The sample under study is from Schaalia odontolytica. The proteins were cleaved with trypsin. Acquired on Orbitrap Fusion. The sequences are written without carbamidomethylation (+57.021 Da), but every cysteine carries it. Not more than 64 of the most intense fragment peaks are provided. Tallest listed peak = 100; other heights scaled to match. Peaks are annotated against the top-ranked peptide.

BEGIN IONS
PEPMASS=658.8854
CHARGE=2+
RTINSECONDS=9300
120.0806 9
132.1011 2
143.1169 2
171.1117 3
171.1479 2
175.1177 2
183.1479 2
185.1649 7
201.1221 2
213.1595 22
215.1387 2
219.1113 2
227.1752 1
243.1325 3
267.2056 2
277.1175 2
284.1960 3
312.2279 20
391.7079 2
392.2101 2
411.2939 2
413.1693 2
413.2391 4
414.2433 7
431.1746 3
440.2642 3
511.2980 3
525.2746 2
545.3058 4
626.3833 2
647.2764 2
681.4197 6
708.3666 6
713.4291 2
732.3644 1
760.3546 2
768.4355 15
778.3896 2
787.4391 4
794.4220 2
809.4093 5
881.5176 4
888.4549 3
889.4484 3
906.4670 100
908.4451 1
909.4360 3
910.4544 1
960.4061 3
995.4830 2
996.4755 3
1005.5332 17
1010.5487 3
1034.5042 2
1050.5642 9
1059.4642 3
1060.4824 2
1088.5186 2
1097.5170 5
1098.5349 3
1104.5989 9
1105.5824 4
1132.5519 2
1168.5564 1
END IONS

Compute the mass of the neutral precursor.
1315.756 Da. Working: subtract the proton mass 1.00728 from the m/z, then multiply by 2.

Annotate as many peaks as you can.
mz,ion
545.3058,y6
708.3666,y7 +Y
809.4093,y8 +T
906.4670,y9 +P
1005.5332,y10 +V
1104.5989,y11 +V
213.1595,b2 +VL
312.2279,b3 +V
411.2939,b4 +V
888.4549,y9-H2O
889.4484,y9-NH3
185.1649,a2

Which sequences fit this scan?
{"VLVVPTYGGGNLK": "very high"}